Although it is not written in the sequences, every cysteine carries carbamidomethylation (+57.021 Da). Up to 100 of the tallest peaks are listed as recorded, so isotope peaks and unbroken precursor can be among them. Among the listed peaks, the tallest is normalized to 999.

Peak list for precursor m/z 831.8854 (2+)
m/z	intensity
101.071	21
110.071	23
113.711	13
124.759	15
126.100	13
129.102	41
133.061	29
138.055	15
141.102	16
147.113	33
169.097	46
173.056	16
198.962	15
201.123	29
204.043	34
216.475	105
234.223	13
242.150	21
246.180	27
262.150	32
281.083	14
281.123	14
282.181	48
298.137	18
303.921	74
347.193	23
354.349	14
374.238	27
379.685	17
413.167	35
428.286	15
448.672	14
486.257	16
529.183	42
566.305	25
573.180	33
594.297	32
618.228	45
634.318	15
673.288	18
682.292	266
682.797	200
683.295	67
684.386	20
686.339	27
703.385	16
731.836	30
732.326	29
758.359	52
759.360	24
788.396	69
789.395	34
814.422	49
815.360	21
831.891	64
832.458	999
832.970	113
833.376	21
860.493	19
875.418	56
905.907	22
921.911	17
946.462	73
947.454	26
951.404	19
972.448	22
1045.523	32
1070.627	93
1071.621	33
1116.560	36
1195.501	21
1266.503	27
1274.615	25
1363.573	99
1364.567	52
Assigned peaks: 101.071 [immonium Q], 129.102 [y1-H2O], 147.113 [y1], 201.123 [b2], 246.180 [y2], 282.181 [b3-H2O], 298.137 [PAE internal], 374.238 [y3], 413.167 [PAED internal], 673.288 [y12-H2O^2+], 682.292 [y12^2+], 682.797 [y12^2+ isotope], 683.295 [y12^2+ 2nd isotope], 731.836 [y13^2+], 951.404 [y8], 1195.501 [y10], 1266.503 [y11], 1363.573 [y12], 1364.567 [y12 isotope]
Hits: {"LSVPAEDDTCNSQVK": "99%"}
Formula: C67H111N19O28S | Theoretical neutral mass: 1661.7567 Da | Explained intensity: 28% | Backbone bonds with an ion: 8 of 14 | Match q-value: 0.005 | From protein: LIM domain and actin-binding protein 1 (Lima1, Q9ERG0) | Location: 333-347 | Measured neutral mass: 1661.756 Da

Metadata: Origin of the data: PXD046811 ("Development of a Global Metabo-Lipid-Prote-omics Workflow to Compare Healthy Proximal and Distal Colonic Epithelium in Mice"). The specimen is from Mus musculus. The proteins had been digested by trypsin. Which instrument and fragmentation? Q Exactive HF-X and HCD.